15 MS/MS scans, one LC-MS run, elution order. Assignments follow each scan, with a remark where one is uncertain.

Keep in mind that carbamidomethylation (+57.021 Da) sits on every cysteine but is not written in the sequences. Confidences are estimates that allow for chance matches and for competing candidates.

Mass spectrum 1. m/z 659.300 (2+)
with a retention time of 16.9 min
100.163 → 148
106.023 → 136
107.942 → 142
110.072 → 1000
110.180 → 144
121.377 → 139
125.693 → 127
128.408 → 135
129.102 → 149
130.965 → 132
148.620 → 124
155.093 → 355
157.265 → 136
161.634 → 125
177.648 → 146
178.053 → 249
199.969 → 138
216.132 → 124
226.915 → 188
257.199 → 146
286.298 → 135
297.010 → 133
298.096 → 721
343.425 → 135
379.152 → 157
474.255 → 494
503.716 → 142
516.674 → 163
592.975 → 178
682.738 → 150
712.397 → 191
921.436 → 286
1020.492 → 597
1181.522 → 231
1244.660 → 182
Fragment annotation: y4 at 474.255, y8 at 921.436, y9 +V at 1020.492, b2 +HC at 298.096, y1-H2O at 129.102, b3-H2O at 379.152, immonium H at 110.072
Assignment: HCVTMNTPTEK (moderate, 75%); none of these (very weak, 25%)

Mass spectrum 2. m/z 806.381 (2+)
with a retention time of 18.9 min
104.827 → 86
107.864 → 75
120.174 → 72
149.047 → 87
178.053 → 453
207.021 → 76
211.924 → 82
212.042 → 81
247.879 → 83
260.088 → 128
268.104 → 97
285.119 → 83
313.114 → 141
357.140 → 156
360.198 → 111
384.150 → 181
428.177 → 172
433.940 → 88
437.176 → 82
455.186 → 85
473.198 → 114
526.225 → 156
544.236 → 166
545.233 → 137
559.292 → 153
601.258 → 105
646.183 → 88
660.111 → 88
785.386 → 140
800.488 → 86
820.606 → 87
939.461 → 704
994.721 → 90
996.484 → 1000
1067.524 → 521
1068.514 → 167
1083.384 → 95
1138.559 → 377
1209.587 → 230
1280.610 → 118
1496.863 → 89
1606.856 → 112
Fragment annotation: y4 at 360.198, y7 +GAA at 559.292, y9 +PE at 785.386, y11 +PG at 939.461, y12 +G at 996.484, y13 +A at 1067.524, y14 +A at 1138.559, y15 +A at 1209.587, b3 +SDG at 260.088, b6 +AAA at 473.198, b7 +A at 544.236, b4-H2O at 313.114, b5-H2O at 384.150, b6-H2O at 455.186, b7-H2O at 526.225
Assignment: SDGAAAAAGPGPEGAAGGAR isolated at M+1 (very strong, 99%)
Mods: none | Monoisotopic mass: 1609.7445 Da

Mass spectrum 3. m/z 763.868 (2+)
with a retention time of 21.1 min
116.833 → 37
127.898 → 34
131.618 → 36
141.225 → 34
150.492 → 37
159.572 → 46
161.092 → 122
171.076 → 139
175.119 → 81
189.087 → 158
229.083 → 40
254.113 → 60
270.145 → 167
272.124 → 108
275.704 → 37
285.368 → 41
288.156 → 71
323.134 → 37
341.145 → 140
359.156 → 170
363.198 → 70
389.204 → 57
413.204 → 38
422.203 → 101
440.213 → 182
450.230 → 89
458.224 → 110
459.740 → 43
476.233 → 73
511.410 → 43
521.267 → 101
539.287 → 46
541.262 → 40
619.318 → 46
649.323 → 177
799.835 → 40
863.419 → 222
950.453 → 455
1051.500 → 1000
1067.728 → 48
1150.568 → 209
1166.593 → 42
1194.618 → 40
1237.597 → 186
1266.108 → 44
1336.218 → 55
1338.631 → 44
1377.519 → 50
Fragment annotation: y1 +R at 175.119, y3 +TS at 363.198, y4 +S at 450.230, y5 +A at 521.267, y6 +Q at 649.323, y8 +VN[+0.9840] at 863.419, y9 +S at 950.453, y10 +T at 1051.500, y11 +V at 1150.568, y12 +S at 1237.597, b2 +TS at 189.087, b5 +TSV at 476.233, b2-H2O at 171.076, b3-H2O at 272.124, b4-H2O at 359.156, b5-H2O at 458.224, a2 at 161.092, int(TSV-H2O) at 270.145, int(TSV) at 288.156, int(TSVT) at 389.204
Assignment: TSTSVTSVN[+0.9840]QASTSR (very strong, 98%)
Mods: deamidation on N9 | Monoisotopic mass: 1525.7220 Da

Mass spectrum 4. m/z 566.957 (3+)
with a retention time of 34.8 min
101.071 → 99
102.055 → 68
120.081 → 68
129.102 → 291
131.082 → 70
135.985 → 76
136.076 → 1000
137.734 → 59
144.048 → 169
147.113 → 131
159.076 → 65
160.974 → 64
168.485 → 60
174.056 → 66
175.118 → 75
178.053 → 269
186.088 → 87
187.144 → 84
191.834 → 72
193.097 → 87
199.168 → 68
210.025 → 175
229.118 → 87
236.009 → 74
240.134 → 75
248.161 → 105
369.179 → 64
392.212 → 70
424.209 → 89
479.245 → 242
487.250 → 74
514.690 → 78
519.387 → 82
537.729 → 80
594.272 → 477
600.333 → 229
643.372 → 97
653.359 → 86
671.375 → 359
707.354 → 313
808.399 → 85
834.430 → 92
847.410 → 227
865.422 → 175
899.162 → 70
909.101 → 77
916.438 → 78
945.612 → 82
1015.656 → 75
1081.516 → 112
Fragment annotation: y1 +K at 147.113, y2 +T at 248.161, y4 +GS at 392.212, y5 +S at 479.245, y6 +D at 594.272, y7 +L at 707.354, y8 +T at 808.399, y9 +G at 865.422, b4 at 487.250, b5 +I at 600.333, b6 +A at 671.375, b7 +Y at 834.430, y1-H2O at 129.102, y9-H2O at 847.410, y9-H2O++ at 424.209, y11-H2O at 1081.516, b2-NH3 at 240.134, b2-H2O++ at 120.081, b6-H2O at 653.359, a6 at 643.372, int(GT-CO) at 131.082, int(GT) at 159.076, int(LD) at 229.118, immonium Q at 101.071, immonium E at 102.055, immonium Y at 136.076
Assignment: KQTEIAYGTLDSGSTK (very strong, 99%)
Mods: none | Monoisotopic mass: 1697.8472 Da

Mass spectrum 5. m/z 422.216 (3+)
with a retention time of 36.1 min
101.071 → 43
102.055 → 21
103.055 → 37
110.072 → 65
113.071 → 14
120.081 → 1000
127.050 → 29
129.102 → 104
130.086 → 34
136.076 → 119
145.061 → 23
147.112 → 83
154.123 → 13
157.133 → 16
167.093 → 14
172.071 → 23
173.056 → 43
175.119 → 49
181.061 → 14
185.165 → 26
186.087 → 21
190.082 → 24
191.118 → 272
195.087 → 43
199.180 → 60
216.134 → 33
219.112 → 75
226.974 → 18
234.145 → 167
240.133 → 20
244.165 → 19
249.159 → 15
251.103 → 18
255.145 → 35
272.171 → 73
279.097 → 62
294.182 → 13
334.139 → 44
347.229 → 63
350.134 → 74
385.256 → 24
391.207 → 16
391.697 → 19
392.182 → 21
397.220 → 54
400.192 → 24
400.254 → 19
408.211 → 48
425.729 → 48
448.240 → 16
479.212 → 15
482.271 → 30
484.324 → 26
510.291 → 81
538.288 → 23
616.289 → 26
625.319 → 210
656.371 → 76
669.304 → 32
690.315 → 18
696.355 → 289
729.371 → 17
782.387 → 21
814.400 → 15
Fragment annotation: y1 +R at 175.119, y2 +P at 272.171, y3 +L at 385.256, y4 +V at 484.324, y6 +GD at 656.371, y7++ +H at 397.220, y8++ +G at 425.729, y9++ +L at 482.271, b2 +DG at 173.056, y2-NH3 at 255.145, a2 at 145.061, immonium H at 110.072
Assignment: DGQ[+0.9840]LGHGDVLPR (moderate, 75%); DGQLGHGDVLPR isolated at M+1 (very weak, 10%)
Either deamidation, or the instrument picked a heavier isotope.

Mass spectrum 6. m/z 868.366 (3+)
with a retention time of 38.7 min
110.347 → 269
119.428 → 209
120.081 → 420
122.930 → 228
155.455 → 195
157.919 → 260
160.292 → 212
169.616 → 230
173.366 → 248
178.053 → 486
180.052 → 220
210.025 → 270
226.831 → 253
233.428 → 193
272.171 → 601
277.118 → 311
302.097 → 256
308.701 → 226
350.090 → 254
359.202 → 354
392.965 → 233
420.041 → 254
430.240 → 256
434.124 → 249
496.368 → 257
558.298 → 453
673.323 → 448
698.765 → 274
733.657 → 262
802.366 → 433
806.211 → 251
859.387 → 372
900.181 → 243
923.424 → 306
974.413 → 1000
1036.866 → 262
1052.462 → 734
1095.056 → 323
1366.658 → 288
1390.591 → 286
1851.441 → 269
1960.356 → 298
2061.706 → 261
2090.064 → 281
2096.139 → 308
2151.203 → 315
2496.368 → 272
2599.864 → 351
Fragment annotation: y2 +PR at 272.171, y3 +S at 359.202, y4 +A at 430.240, y6 +GA at 558.298, y7 +D at 673.323, y8 +E at 802.366, y9 +G at 859.387, y10 +N[+0.9840] at 974.413, b8 at 923.424, b9 +E at 1052.462, int(EDG) at 302.097, immonium F at 120.081
Assignment: KAYM[+15.9949]QGEVEFEDGEN[+0.9840]GEDGAASPR (strong, 90%)
Mods: oxidation on M4 and deamidation on N15 | Monoisotopic mass: 2602.0766 Da

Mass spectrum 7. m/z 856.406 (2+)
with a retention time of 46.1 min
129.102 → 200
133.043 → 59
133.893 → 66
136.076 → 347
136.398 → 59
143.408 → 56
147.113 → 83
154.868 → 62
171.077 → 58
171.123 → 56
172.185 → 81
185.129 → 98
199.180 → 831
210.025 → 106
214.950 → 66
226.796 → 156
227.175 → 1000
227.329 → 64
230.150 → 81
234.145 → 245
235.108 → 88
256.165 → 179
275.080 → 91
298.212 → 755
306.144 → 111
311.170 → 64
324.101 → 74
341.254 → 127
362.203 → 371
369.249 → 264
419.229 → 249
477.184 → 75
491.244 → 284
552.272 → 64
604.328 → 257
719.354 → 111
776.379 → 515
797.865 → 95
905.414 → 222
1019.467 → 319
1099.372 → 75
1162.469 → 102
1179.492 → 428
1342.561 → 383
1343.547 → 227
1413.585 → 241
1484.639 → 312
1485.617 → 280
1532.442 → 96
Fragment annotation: y1 +K at 147.113, y2 +S at 234.145, y4 +GA at 362.203, y5 +E at 491.244, y6 +I at 604.328, y7 +D at 719.354, y8 +G at 776.379, y9 +E at 905.414, y10 +N at 1019.467, y11 +C at 1179.492, y12 +Y at 1342.561, y13 +A at 1413.585, y14 +A at 1484.639, b2 +LI at 227.175, b3 +A at 298.212, b4 +A at 369.249, y1-H2O at 129.102, y11-NH3 at 1162.469, a2 at 199.180, a4 at 341.254, int(IA) at 185.129, int(AY) at 235.108, int(IAA) at 256.165, int(CN) at 275.080, int(AAY) at 306.144, int(YC) at 324.101, int(IAAY) at 419.229, immonium C(cam) at 133.043, immonium Y at 136.076
Assignment: LIAAYCNEGDIEGASK isolated at M+1 (very strong, 99%)
Mods: only the fixed ones | Monoisotopic mass: 1709.7931 Da

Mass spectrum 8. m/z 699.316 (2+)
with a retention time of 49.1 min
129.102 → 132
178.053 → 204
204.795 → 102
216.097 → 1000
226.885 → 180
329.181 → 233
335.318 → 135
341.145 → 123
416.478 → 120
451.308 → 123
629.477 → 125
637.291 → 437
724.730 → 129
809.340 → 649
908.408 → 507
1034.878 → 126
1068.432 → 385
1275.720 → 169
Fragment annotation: y5 at 637.291, y7 +GN[+0.9840] at 809.340, y8 +V at 908.408, y9 +C at 1068.432, b2 +TN at 216.097, b3 +L at 329.181
Assignment: TNLCVGN[+0.9840]GFEER isolated at M+1 (very weak, 35%); none of these (moderate, 65%)

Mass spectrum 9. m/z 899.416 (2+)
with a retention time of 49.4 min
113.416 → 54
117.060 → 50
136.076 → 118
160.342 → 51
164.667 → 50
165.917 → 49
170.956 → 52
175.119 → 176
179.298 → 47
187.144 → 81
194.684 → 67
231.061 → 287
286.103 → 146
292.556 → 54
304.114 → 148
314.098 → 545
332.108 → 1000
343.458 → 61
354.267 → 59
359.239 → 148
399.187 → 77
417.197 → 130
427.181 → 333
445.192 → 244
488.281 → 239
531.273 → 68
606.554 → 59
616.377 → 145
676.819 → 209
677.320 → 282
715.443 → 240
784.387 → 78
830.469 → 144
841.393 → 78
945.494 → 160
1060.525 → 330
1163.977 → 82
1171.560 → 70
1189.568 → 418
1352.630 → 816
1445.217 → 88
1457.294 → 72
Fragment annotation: y1 +R at 175.119, y3 +AI at 359.239, y4 +E at 488.281, y5 +K at 616.377, y6 +V at 715.443, y7 +D at 830.469, y8 +D at 945.494, y9 +D at 1060.525, y10 +E at 1189.568, y11 +Y at 1352.630, y11++ at 676.819, y14++ +DTI at 841.393, b2 +DD at 231.061, b3 +T at 332.108, b4 +I at 445.192, y10-H2O at 1171.560, b3-H2O at 314.098, b4-H2O at 427.181, a3 at 304.114, a4 at 417.197, immonium Y at 136.076, y11++ iso1 at 677.320
Assignment: DDTIYEDDDVKEAIR isolated at M+1 (very strong, 99%)
Mods: none | Monoisotopic mass: 1795.8112 Da

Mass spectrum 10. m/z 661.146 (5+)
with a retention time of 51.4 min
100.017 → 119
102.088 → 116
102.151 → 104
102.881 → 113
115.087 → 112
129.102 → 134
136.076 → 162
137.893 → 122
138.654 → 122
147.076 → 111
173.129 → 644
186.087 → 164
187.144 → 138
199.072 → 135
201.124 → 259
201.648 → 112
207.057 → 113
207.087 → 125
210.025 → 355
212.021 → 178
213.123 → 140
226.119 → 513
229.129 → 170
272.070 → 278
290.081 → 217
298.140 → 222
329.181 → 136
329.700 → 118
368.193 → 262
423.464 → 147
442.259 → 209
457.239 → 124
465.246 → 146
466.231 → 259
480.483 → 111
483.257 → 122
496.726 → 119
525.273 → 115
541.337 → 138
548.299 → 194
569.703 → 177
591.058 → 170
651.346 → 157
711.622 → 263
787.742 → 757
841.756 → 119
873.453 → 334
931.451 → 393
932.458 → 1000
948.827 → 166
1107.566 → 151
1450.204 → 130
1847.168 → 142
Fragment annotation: y8++ at 442.259, y10++ +PD at 548.299, y22+++ at 787.742, y25+++ +TGV at 873.453, b2 +SL at 201.124, b4 +AG at 329.181, b6 +GA at 457.239, b5-H2O at 368.193, a2 at 173.129, int(AGG) at 186.087, int(GAP) at 226.119, int(PAE) at 298.140, int(PQTGV) at 483.257
Assignment: SLAGGAPQTGVPAEARPGPQQPHPDLAAAERPR isolated at M+2 (strong, 90%)
Mods: none | Monoisotopic mass: 3298.6919 Da

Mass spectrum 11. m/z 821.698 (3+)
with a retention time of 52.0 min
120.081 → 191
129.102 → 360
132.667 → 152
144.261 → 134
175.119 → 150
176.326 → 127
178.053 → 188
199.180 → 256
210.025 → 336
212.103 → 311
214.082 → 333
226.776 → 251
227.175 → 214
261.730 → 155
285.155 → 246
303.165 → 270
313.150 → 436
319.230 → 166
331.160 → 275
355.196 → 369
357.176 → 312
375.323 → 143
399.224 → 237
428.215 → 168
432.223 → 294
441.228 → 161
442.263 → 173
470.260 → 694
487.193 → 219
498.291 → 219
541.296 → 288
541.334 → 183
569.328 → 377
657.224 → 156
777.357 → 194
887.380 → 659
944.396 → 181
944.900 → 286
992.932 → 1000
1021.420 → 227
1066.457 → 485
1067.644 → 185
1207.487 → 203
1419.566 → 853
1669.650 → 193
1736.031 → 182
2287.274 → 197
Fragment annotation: y1 +R at 175.119, y6 at 777.357, y8 +DE at 1021.420, y10 +GE at 1207.487, y12 +PD at 1419.566, y15++ +PEK at 887.380, y16++ +N at 944.396, y17++ +P at 992.932, y18++ +F at 1066.457, b4 at 331.160, b3-H2O at 214.082, b4-H2O at 313.150, a4 at 303.165, int(PEK) at 355.196, immonium F at 120.081, y16++ iso1 at 944.900
Assignment: GSSVFPNPEKPDGEDEDVQMER isolated at M+1 (strong, 90%)
Mods: none | Monoisotopic mass: 2461.0703 Da

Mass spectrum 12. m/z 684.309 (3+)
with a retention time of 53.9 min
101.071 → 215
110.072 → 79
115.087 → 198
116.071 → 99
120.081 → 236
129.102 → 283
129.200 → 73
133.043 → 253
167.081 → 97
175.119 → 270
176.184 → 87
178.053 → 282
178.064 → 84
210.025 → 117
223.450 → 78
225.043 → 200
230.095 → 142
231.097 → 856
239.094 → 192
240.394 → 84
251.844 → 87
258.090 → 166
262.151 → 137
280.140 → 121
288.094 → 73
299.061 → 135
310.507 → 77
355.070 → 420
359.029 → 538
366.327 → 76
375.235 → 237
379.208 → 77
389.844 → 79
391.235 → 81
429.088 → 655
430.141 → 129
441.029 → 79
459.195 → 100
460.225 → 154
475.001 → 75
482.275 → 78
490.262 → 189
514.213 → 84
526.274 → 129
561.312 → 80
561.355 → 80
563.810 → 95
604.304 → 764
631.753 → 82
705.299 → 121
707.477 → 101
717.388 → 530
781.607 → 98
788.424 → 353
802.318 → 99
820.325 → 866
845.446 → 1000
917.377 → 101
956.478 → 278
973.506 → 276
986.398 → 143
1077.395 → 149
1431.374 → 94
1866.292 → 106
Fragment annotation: y1 +R at 175.119, y2 +S at 262.151, y3 +L at 375.235, y4 +D at 490.262, y5 +N at 604.304, y6 +L at 717.388, y7 +A at 788.424, y8 +G at 845.446, y9 +Q at 973.506, b6 at 705.299, b7 +D at 820.325, b8 +P at 917.377, b8++ at 459.195, b11++ +CQG at 631.753, y9-NH3 at 956.478, b7-H2O at 802.318, int(PC-CO) at 230.095, int(PC) at 258.090, int(DGPC) at 430.141, immonium Q at 101.071, immonium F at 120.081, immonium C(cam) at 133.043
Assignment: KFDGPCDPCQGALNDLSR isolated at M+1 (very strong, 99%)
Mods: only the fixed ones | Monoisotopic mass: 2048.9044 Da

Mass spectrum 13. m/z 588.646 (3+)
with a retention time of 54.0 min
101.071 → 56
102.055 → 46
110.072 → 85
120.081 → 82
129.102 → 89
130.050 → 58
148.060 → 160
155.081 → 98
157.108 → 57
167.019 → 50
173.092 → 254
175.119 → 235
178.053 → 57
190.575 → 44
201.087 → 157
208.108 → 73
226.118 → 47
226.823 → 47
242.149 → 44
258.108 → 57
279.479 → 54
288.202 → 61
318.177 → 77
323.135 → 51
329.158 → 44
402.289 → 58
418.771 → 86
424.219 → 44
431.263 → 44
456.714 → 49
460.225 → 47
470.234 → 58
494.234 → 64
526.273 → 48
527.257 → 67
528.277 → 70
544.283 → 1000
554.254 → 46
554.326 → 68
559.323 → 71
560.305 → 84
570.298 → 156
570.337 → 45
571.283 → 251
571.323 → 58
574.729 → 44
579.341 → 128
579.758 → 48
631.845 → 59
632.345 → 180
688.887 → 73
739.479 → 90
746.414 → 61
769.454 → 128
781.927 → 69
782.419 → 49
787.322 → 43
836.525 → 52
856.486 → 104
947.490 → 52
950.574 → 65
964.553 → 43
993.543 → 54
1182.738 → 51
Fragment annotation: y1 +R at 175.119, y2 +L at 288.202, y5 +PSS at 559.323, y7 +PI at 769.454, y8 +S at 856.486, y9 +H at 993.543, y12++ +PAT at 631.845, b2 +AE at 201.087, b3 +G at 258.108, y1-H2O at 157.108, a2 at 173.092, int(PATHS) at 494.234, immonium E at 102.055, immonium H at 110.072, y12++ iso1 at 632.345
Assignment: AEGELPATHSPIPSSLR isolated at M+2 (very strong, 99%)
Mods: none | Monoisotopic mass: 1760.9057 Da

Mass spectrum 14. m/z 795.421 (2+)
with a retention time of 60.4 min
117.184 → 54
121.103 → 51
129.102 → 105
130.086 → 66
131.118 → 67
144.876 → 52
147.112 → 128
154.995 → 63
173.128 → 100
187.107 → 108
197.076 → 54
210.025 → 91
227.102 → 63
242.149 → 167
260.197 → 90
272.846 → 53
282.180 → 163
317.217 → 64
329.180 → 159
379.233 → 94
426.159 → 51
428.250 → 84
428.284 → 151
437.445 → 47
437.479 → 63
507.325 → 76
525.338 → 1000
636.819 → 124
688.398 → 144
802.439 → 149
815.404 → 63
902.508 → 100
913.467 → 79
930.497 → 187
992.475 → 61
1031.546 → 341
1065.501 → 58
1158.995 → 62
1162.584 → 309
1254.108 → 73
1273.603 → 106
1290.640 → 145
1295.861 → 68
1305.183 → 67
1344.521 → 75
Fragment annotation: y1 +K at 147.112, y2 +I at 260.197, y4 +PA at 428.284, y5 +P at 525.338, y6 +Y at 688.398, y7 +N at 802.439, y8 +Q at 930.497, y9 +T at 1031.546, y10 +M at 1162.584, y11 +Q at 1290.640, b2 +VS at 187.107, b4 +IQ at 428.250, b9 at 1065.501, y1-H2O at 129.102, y1-NH3 at 130.086, y8-NH3 at 913.467, y11-NH3 at 1273.603, y11-H2O++ at 636.819, b3-H2O at 282.180, int(IQ) at 242.149, int(SIQ) at 329.180, int(PPAI) at 379.233
Assignment: VSIQMTQNYPPAIK (very strong, 99%)
Mods: none | Monoisotopic mass: 1588.8283 Da

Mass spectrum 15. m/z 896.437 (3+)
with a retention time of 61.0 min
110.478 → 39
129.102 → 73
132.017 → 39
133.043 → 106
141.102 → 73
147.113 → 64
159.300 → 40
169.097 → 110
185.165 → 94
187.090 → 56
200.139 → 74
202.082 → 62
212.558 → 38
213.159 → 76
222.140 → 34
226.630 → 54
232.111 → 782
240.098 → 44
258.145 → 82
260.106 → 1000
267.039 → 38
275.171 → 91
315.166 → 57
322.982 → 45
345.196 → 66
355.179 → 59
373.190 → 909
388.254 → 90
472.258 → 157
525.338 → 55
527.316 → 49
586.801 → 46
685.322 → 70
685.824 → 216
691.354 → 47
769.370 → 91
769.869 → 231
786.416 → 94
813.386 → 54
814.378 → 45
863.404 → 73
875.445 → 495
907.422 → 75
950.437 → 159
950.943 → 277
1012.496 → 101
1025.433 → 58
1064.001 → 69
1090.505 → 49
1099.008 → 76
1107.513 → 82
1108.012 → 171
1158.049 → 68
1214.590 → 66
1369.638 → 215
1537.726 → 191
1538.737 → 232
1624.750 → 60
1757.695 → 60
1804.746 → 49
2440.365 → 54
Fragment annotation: y1 +K at 147.113, y2 +Q at 275.171, y3 +L at 388.254, y6 +SSE at 691.354, y8 +PS at 875.445, y9 +H at 1012.496, y12 +PEM at 1369.638, y12++ at 685.322, y14 +PA at 1537.726, y14++ at 769.370, y15 +S at 1624.750, y16++ +T at 863.404, y18++ +SS at 950.437, y20++ +NL at 1064.001, y21++ +S at 1107.513, b2 +CV at 260.106, b3 +L at 373.190, b4 +V at 472.258, b7 +SNL at 786.416, y1-H2O at 129.102, y2-NH3 at 258.145, y21-NH3++ at 1099.008, b3-H2O at 355.179, a1 at 133.043, a2 at 232.111, a3 at 345.196, int(PA-CO) at 141.102, int(PA) at 169.097, int(VL-CO) at 185.165, int(SN) at 202.082, int(VL) at 213.159, int(SNL) at 315.166, y12++ iso1 at 685.824, y14++ iso1 at 769.869, y18++ iso1 at 950.943, y21++ iso1 at 1108.012, y14 iso1 at 1538.737
Assignment: CVLVSNLSSTSPAPEMHPSSSELQK isolated at M+2 (very strong, 99%)
Mods: only the fixed ones | Monoisotopic mass: 2684.2786 Da

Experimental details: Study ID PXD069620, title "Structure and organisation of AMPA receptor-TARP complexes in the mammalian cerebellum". This sample is of Sus scrofa domesticus origin. Synaptosomes were solubilised in digitonin or LMNG, with optional anti-GluA2 pre-depletion, then GluA4 complexes were purified by nanobody. Eluates were reduced, alkylated and trypsin-digested, then desalted on stage tips. Nano-LC C18 Q Exactive Plus DDA top15; MaxQuant LFQ/iBAQ. Recorded for this sample: material: cerebellar synaptosome AMPA receptor complexes; treatment: GluA4 nanobody (Nb74) pull-down. Peptides were generated by digestion with trypsin. The fragmentation method was HCD, and the measurements were made on Q Exactive Plus.